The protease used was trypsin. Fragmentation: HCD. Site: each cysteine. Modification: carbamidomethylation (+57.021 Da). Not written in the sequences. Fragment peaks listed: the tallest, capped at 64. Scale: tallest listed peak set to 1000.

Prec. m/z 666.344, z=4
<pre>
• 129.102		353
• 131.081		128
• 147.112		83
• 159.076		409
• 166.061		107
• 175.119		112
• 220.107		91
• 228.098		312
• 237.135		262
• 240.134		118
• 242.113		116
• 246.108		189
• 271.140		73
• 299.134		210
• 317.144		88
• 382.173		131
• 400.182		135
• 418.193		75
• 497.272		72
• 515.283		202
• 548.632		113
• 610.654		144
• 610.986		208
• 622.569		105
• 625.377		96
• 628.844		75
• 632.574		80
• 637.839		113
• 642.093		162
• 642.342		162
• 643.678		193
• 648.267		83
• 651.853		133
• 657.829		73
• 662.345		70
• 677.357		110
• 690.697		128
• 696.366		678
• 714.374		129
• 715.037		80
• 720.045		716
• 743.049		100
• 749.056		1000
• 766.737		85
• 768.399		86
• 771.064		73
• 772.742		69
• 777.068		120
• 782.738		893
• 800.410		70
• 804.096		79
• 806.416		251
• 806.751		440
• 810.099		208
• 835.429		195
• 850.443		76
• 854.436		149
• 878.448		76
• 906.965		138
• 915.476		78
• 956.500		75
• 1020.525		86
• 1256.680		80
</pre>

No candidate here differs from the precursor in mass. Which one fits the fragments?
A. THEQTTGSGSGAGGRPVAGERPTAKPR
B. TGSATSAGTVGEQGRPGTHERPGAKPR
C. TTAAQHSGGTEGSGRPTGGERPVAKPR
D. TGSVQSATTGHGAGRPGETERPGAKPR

Which one? B, TGSATSAGTVGEQGRPGTHERPGAKPR. Looking at matched b and y ions, we get 3 for A, 19 for B, 2 for C and 9 for D.

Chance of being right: 0.99
Identified fragments:
131.081  a2
159.076  b2
175.119  y1
228.098  b3-H2O
246.108  b3
299.134  b4-H2O
317.144  b4
400.182  b5-H2O
418.193  b5
515.283  y9-H2O++
548.632  y15+++
610.654  y17+++
610.986  y17+++ 13C
625.377  y6
643.678  y18+++
651.853  y12++
677.357  y19+++
696.366  y20+++
720.045  y21+++
749.056  y22+++
782.738  y23+++
806.416  y24+++
806.751  y24+++ 13C
835.429  y25+++
854.436  y26+++
878.448  y16-NH3++
906.965  y17-NH3++
915.476  y17++
956.500  y18-NH3++